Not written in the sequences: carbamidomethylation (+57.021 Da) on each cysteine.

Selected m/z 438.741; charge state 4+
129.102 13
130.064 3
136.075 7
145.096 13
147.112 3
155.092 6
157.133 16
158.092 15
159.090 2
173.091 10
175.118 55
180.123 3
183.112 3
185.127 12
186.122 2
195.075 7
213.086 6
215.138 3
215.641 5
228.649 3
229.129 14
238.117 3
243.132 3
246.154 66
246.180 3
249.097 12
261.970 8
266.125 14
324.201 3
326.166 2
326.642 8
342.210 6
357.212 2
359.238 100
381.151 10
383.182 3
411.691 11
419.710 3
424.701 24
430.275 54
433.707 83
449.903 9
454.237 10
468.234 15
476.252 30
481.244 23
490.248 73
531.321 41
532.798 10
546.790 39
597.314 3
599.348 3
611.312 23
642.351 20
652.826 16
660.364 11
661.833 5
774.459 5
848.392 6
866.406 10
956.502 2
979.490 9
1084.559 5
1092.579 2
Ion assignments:
ion	m/z
y1	175.118
y2	246.154
y3	359.238
y3++	180.123
y4	430.275
y4++	215.641
y5	531.321
y6	660.364
b2	266.125
b3	381.151
b5++	326.642
b6++	383.182
b7	866.406
b7++	433.707
b8	979.490
b8++	490.248
b9	1092.579
b9++	546.790
b10++	611.312
b11++	661.833
y1-NH3	158.092
y2-NH3	229.129
y3-NH3	342.210
y6-H2O	642.351
b2-NH3	249.097
b7-H2O	848.392
b7-H2O++	424.701
b8-H2O++	481.244
b11-H2O++	652.826
internal-TA-CO	145.096
internal-AL-CO	157.133
internal-TA	173.091
internal-AL	185.127
internal-IT	215.138
internal-LE	243.132
internal-TALA	357.212
Suggested sequence: HQDDRITILETALAR
How sure: 99%
Modifications: none
Source protein: Uncharacterized protein (TRIADDRAFT_63428, B3SAR2)
Residues the ladder does not order: H1-Q2, D4-R5

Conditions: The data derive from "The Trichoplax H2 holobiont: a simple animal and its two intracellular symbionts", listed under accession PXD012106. The sample comes from Trichoplax sp. H2. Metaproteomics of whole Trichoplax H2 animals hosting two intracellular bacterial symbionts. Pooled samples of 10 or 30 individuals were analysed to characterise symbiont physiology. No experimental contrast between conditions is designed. Conditions of this sample: material: whole animals. Proteins were subjected to digestion with trypsin. Run on Q Exactive, fragmented with HCD.